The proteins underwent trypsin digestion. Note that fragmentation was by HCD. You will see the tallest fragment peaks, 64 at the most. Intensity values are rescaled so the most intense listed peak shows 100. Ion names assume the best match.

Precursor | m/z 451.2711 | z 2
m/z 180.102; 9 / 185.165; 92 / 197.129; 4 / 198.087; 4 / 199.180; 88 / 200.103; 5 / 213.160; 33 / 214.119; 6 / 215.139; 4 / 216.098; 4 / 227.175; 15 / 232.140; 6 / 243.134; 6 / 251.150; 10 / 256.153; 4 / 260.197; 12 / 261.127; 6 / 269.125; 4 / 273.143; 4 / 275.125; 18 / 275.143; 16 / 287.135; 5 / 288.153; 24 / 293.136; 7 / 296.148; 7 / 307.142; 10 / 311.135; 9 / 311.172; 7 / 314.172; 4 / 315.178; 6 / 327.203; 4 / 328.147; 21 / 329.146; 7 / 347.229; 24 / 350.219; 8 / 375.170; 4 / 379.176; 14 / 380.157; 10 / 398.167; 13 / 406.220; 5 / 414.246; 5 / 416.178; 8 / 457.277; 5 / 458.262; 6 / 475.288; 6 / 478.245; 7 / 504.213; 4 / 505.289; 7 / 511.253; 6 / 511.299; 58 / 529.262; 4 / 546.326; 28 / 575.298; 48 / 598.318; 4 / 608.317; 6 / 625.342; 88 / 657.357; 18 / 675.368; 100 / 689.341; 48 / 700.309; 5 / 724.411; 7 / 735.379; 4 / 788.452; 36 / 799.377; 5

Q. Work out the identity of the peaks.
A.
260.20,y2 +LK
347.23,y3 +S
475.29,y4 +Q
546.33,y5 +A
675.37,y6 +E
788.45,y7 +I
227.18,b2 +II
457.28,y4-H2O
458.26,y4-NH3
657.36,y6-H2O
199.18,a2
269.13,AQS-H2O internal
287.14,AQS internal
311.14,EAQ-H2O internal
314.17,IEA internal
329.15,EAQ internal
416.18,EAQS internal

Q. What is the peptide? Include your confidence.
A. IIEAQSLK - 0.99
Probably co-isolated: LVNPVM[Oxidation]GR, charge 2, m/z 451.25; its peaks: b2 213.16, y2 232.14, b3 327.20, y3 379.18, y4 478.25, y5 575.30, y6 689.34